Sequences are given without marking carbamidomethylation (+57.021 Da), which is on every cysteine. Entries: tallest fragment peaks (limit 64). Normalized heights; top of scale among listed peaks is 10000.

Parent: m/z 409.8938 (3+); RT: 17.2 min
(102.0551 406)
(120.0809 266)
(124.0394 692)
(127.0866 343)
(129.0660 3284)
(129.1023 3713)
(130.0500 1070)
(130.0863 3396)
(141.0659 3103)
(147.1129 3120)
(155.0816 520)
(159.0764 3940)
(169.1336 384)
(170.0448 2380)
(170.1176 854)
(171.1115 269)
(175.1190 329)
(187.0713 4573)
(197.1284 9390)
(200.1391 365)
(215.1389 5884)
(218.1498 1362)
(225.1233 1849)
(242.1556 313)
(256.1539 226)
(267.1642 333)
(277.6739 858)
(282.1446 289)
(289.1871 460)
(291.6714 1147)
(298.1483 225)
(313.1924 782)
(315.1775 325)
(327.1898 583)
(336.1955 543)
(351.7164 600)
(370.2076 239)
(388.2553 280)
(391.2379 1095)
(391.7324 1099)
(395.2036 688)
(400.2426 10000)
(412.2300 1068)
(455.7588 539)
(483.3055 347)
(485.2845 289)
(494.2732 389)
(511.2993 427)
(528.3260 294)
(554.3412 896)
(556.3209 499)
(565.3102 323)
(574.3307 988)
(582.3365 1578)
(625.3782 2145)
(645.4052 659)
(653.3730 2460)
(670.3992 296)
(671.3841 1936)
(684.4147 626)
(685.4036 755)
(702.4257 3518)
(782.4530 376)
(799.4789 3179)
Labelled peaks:
y(8) 2+: 400.2426
a(2): 215.1389
internal GE: 187.0713
internal GT: 159.0764
y(1)-H2O: 129.1023
y(7): 702.4257
y(1)-NH3: 130.0863
y(8): 799.4789
y(1): 147.1129
internal GT-H2O: 141.0659
b(2)-H2O: 225.1233
internal PGTRVA: 582.3365
y(2): 218.1498
y(8)-NH3 2+: 391.7324
y(8)-H2O 2+: 391.2379
internal PGTR: 412.2300
y(7)-NH3: 685.4036
y(6): 645.4052
y(7)-H2O: 684.4147
y(7) 2+: 351.7164
y(9)-H2O 2+: 455.7588
internal PG: 155.0816
y(3): 289.1871
internal PGTRV: 511.2993
a(1): 102.0551
y(8)-NH3: 782.4530
y(2)-H2O: 200.1391
internal PG-CO: 127.0866
internal GTR: 315.1775
b(3)-H2O: 282.1446
y(4): 388.2553
internal IG: 171.1115
Candidates:
- EIGEPGTRVAAK	0.99
Modifications: none; Calculated mass: 1226.6619 Da; Bond coverage: 7 of 11

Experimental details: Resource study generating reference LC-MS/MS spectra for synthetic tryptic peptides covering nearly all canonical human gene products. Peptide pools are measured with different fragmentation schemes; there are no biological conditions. The sample: run type: standard. Fragmentation was done with HCD. The sample consists of synthetic peptides.